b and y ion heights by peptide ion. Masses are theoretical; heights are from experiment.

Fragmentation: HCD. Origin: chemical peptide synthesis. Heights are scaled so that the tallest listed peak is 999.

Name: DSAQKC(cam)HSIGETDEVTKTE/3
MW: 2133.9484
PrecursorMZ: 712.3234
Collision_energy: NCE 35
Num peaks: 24
148.060 743 y1
203.066 523 b2
249.108 675 y2
274.103 132 b3
377.203 621 y3
402.162 167 b4
414.177 338 b7^2
457.693 999 b8^2
478.251 460 y4
514.235 105 b9^2
542.746 88 b10^2
577.319 145 y5
607.267 233 b11^2
657.791 194 b12^2
690.288 240 b6
706.362 146 y6
715.304 668 b13^2
779.826 283 b14^2
821.389 85 y7
827.346 262 b7
914.378 186 b8
922.436 204 y8
1027.463 112 b9
1108.500 149 y10

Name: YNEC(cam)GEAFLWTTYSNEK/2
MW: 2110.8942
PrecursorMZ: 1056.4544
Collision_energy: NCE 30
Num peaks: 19
147.113 39 y1
276.155 35 y2
278.114 630 b2
390.198 241 y3
407.156 425 b3
477.230 685 y4
567.187 47 b4
640.294 494 y5
741.341 655 y6
753.251 56 b6
842.389 962 y7
971.356 39 b8
1028.468 999 y8
1084.440 43 b9
1141.552 518 y9
1288.621 443 y10
1359.658 323 y11
1488.701 43 y12
1545.722 189 y13

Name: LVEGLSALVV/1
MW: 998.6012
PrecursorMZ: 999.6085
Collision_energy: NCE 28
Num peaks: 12
213.160 117 b2
217.155 42 y2
330.239 16 y3
342.202 55 b3
399.224 242 b4
488.308 16 y5
512.308 211 b5
599.340 133 b6
670.377 999 b7
783.461 754 b8
787.456 18 y8
882.529 236 b9

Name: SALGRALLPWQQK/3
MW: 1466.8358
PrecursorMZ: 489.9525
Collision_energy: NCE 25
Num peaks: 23
147.113 15 y1
159.076 163 b2
272.160 19 b3
275.171 23 y2
278.664 16 b6^2
335.206 85 b7^2
343.685 698 y5^2
391.748 43 b8^2
400.227 36 y6^2
403.230 37 y3
440.274 15 b9^2
485.283 19 b5
556.320 66 b6
570.338 7 y9^2
589.309 108 y4
598.849 269 y10^2
655.391 920 y11^2
669.404 550 b7
686.362 999 y5
690.909 91 y12^2
782.488 378 b8
799.446 41 y6
912.530 3 y7

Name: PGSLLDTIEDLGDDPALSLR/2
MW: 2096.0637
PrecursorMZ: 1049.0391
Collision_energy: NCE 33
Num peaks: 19
155.081 67 b2
175.119 72 y1
242.114 308 b3
355.198 207 b4
375.235 109 y3
468.282 136 b5
583.309 147 b6
656.409 999 y6
684.356 51 b7
771.436 130 y7
886.463 64 y8
943.484 303 y9
1041.510 36 b10
1056.568 128 y10
1171.595 150 y11
1300.638 215 y12
1413.722 107 y13
1514.770 136 y14
1629.797 119 y15

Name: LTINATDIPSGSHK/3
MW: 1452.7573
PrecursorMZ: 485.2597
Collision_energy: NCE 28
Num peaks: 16
147.113 166 y1
215.139 250 b2
306.659 442 y6^2
363.201 75 y7^2
428.225 53 y4
471.238 111 y9^2
506.757 53 y10^2
515.257 226 y5
563.778 150 y11^2
612.310 999 y6
620.320 286 y12^2
670.844 98 y13^2
725.394 168 y7
729.378 258 b7
840.421 69 y8
941.469 119 y9

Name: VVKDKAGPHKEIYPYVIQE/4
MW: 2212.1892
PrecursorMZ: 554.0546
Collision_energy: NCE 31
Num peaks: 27
148.060 979 y1
199.144 139 b2
276.119 258 y2
327.239 12 b3
389.203 30 y3
442.266 78 b4
466.769 13 b9^2
489.277 87 b13^3
521.628 447 b14^3
530.817 11 b10^2
575.982 917 b15^3
595.338 36 b11^2
609.005 955 b16^3
641.398 47 b6
646.700 63 b17^3
651.880 88 b12^2
689.386 15 b18^3
698.420 36 b7
733.412 406 b13^2
748.388 18 y6
781.938 96 b14^2
863.470 939 b15^2
913.004 999 b16^2
932.531 31 b9
969.546 64 b17^2
1302.753 21 b12
1465.816 32 b13

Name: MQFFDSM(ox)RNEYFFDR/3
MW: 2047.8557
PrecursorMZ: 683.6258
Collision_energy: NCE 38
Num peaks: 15
175.119 999 y1
260.106 668 b2
290.146 74 y2
407.175 78 b3
437.214 129 y3
573.770 95 y8^2
584.283 199 y4
647.288 9 y9^2
690.804 117 y10^2
747.346 250 y5
821.851 64 y12^2
876.389 93 y6
895.386 67 y13^2
990.432 160 y7
1612.656 17 b12